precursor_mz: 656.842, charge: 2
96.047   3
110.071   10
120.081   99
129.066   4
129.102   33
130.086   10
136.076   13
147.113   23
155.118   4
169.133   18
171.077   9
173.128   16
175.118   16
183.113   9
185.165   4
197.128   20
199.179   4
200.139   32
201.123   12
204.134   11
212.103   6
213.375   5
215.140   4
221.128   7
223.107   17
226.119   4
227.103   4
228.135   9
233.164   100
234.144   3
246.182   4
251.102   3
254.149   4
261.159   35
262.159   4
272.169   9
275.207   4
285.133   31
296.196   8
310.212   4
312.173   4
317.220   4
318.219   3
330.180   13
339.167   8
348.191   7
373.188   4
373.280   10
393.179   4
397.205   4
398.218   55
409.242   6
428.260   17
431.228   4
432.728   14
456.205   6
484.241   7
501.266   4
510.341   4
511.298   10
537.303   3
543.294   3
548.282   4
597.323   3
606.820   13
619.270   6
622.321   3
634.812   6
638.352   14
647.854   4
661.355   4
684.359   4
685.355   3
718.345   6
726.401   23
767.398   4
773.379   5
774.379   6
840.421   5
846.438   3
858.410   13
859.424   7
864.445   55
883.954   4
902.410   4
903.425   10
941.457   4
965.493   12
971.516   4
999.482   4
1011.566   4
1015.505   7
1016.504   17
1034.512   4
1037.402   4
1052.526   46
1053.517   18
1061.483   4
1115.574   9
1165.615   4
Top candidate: FLSTPETQYVK
How sure: confident
PTMs: none
Matched intensity: 49%
Precursor neutral mass: 1311.669 Da
Order taken from the database: none
Interpreted peaks:
120.081: F immonium
129.102: y1-H2O
130.086: y1-NH3
136.076: Y immonium
147.113: y1
173.128: internal LS-CO
183.113: internal LS-H2O
201.123: internal LS
227.103: internal PE
233.164: a2
246.182: y2
261.159: b2
330.180: b3-H2O
348.191: b3
393.179: internal TQY
409.242: y3
431.228: b4-H2O
432.728: y7^2
456.205: internal PETQ
537.303: y4
619.270: internal PETQY
638.352: y5
718.345: internal PETQYV
767.398: y6
846.438: y7-H2O
864.445: y7
965.493: y8
1034.512: y9-H2O
1052.526: y9
1165.615: y10

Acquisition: The biological source of the sample is Maribacter sp. MAR_2009_72. The sample: strain: MAR_2009_72 (DSM 29384); material: cells; medium: HaHa_100V with 0.3 g/L casamino acids; treatment: galactose; dose: 2 g/L; time: harvest at OD600 0.25. Protein digestion was performed with trypsin. Peptides were fragmented with HCD and the spectra were recorded on Q Exactive HF.